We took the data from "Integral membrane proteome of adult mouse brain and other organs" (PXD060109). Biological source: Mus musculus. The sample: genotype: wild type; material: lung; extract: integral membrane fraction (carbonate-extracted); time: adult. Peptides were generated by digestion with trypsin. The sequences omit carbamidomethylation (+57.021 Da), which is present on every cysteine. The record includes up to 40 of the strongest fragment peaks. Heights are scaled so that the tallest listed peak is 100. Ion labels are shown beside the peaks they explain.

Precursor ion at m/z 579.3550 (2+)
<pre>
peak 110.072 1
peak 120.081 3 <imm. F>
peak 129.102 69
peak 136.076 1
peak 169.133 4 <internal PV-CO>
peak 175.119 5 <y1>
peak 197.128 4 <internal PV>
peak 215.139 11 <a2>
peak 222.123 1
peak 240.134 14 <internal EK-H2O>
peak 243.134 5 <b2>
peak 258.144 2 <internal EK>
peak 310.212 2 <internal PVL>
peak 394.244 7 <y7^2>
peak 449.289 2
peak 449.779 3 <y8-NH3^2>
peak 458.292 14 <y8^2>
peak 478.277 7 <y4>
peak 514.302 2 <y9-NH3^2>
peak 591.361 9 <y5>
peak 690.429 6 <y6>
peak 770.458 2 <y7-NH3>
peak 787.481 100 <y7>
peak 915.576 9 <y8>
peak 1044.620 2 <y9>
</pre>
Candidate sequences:
  LEKPVLGFVR [0.99]
Modifications: none; Theoretical neutral mass: 1156.6968 Da; Mass error: -1.2 ppm; Share of listed intensity explained: 74%; Bond coverage: 7 of 9; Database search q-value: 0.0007; Source protein: Band 3 anion transport protein (Slc4a1, P04919); Taxon: Mus musculus; Measured neutral mass: 1156.695 Da; Order not fixed by the main ion series: G7-V9